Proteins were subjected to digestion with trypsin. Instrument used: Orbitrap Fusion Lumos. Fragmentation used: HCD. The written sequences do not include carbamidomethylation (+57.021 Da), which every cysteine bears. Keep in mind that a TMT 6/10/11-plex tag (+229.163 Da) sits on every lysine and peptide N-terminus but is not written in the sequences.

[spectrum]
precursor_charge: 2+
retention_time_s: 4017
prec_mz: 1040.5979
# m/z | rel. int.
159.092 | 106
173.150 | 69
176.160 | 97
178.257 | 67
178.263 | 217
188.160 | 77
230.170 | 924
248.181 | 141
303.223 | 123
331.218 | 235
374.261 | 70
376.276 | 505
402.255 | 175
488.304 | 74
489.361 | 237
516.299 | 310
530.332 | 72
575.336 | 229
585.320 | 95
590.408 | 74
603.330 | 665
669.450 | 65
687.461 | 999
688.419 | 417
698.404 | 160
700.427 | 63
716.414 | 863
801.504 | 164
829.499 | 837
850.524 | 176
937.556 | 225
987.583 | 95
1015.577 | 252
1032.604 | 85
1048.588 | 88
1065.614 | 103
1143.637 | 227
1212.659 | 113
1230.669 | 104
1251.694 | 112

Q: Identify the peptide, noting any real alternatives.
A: TANSLLWQSYPTLK (prob. 0.99)

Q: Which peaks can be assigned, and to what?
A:
376.276 y1
489.361 y2
590.408 y3
687.461 y4
850.524 y5
937.556 y6
1065.614 y7
1251.694 y8
331.218 b1
402.255 b2
516.299 b3
603.330 b4
716.414 b5
829.499 b6
1015.577 b7
1143.637 b8
1230.669 b9
669.450 y4-H2O
1048.588 y7-NH3
585.320 b4-H2O
698.404 b5-H2O
1212.659 b9-H2O
303.223 a1
374.261 a2
488.304 a3
575.336 a4
688.419 a5
801.504 a6
987.583 a7
159.092 W immonium
230.170 cleaved tag

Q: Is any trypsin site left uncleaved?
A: There are none.

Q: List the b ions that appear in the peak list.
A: b1, b2, b3, b4, b5, b6, b7, b8 and b9.

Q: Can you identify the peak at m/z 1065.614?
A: Peak m/z 1065.614 -> y7: the last 7 residues (QSYPTLK), charge 1+.